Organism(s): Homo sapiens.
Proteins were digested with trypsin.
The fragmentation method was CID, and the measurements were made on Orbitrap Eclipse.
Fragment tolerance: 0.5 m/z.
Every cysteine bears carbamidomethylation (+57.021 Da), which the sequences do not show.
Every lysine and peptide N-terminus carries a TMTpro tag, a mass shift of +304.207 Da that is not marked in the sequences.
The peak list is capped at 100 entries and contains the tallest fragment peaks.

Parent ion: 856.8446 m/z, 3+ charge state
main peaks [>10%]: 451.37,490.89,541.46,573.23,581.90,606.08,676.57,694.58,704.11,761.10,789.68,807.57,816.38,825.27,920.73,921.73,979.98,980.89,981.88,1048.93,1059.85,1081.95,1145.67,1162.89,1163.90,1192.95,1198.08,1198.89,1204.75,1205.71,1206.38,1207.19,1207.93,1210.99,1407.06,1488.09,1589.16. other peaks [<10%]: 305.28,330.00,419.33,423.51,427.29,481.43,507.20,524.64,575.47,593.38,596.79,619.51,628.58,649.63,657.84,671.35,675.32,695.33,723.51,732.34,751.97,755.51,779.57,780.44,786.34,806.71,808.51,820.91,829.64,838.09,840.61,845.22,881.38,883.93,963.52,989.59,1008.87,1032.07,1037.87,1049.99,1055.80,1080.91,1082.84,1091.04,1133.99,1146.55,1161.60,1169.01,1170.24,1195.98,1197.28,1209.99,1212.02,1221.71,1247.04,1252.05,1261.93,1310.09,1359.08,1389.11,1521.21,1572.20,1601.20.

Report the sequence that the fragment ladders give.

At charge 3+, a precursor m/z of 856.8446 gives a neutral mass of 2567.512 Da.

From the C-terminus, the y series, with water plus one proton (19.018) as its origin:
y2 883.93: +864.91 = tentatively K(+304.21) + K(+304.21)
y3 980.89: +96.96 = P
y4 1081.95: +101.06 = T
y5 1210.99: +129.04 = E
y6 1310.09: +99.10 = V
y7 1407.06: +96.97 = P
y8 1521.21: +114.15 = N
Remaining mass between the last y ion and MH+: 1047.31 = a gap of unknown composition

Stepping through the b ions from the N-terminus, beginning from a proton (1.007):
b1 419.33: +418.32 = N with the terminal +304.21
b3 593.38: +174.05 = tentatively S + S
b4 694.58: +101.20 = T
b5 807.57: +112.99 = L/I
b6 920.73: +113.16 = L/I
b7 1048.93: +128.20 = Q
b8 1162.89: +113.96 = N
b10 1359.08: +196.19 = a gap (could be P + V, in either order)
b11 1488.09: +129.01 = E
b12 1589.16: +101.07 = T
From the final b ion to the full peptide (MH+, water subtracted): 961.35 = a gap of unknown composition

Partial sequence: N[174.05 Da]TLLQNPVETP[864.91 Da]. Each L may be isoleucine.

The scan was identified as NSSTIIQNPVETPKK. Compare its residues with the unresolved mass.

- SS: calculated 174.064, observed 174.05
- K[TMTpro]K[TMTpro]: calculated 864.604, observed 864.91
Peptide mass: 2567.510 Da (calculated).

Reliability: 99%
Fragment ions: 419.33: b(1), 541.46: y(4)²⁺, 573.23: b(8)-H2O²⁺, 575.47: b(3)-H2O, 581.90: b(8)²⁺, 593.38: b(3), 606.08: y(5)²⁺, 671.35: b(10)-H2O²⁺, 676.57: b(4)-H2O, 694.58: b(4), 704.11: y(7)²⁺, 761.10: y(8)²⁺, 789.68: b(5)-H2O, 807.57: b(5), 808.51: b(5) 13C, 816.38: y(9)-H2O²⁺, 825.27: y(9)²⁺, 883.93: y(2), 920.73: b(6), 921.73: b(6) 13C, 979.98: y(12)-H2O²⁺, 980.89: y(3), 981.88: y(3) 13C, 1048.93: b(7), 1049.99: b(7) 13C, 1059.85: b(14)²⁺, 1081.95: y(4), 1082.84: y(4) 13C, 1162.89: b(8), 1163.90: b(8) 13C, 1192.95: y(5)-H2O, 1210.99: y(5), 1212.02: y(5) 13C, 1310.09: y(6), 1359.08: b(10), 1389.11: y(7)-H2O, 1407.06: y(7), 1488.09: b(11), 1521.21: y(8), 1589.16: b(12)